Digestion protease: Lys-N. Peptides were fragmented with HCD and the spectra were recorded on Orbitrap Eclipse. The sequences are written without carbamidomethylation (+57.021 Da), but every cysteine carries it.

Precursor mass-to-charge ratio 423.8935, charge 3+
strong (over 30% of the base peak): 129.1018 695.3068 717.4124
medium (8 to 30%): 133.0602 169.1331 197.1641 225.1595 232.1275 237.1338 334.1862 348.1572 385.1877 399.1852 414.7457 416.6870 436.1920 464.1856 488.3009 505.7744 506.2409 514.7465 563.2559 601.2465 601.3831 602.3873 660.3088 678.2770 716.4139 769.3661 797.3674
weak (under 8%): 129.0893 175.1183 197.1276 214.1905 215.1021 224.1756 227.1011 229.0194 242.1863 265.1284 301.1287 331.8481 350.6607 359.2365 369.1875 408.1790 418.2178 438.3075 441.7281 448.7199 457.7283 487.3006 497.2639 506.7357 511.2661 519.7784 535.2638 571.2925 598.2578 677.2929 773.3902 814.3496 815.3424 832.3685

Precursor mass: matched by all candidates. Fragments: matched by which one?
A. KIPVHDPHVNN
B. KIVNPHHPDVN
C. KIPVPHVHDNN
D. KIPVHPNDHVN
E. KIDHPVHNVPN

D
How many b and y ions does each candidate match? 9 for A, 6 for B, 8 for C, 13 for D and 4 for E.

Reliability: 0.99
Assigned peaks:
133.0602  y1
214.1905  a2
215.1021  y2-17
224.1756  b2-18
225.1595  b2-17
232.1275  y2
242.1863  b2
334.1862  internal PVH
348.1572  y6^2
369.1875  y3
408.1790  y7-17^2
416.6870  y7^2
418.2178  p-17^3
438.3075  b4
464.1856  internal HPND
506.2409  y9-17^2
511.2661  b9-17^2
514.7465  y9^2
519.7784  b9^2
563.2559  internal PNDHV
571.2925  y10^2
598.2578  y5
660.3088  internal PVHPND
677.2929  y6-18
678.2770  y6-17
695.3068  y6
814.3496  y7-18
815.3424  y7-17
832.3685  y7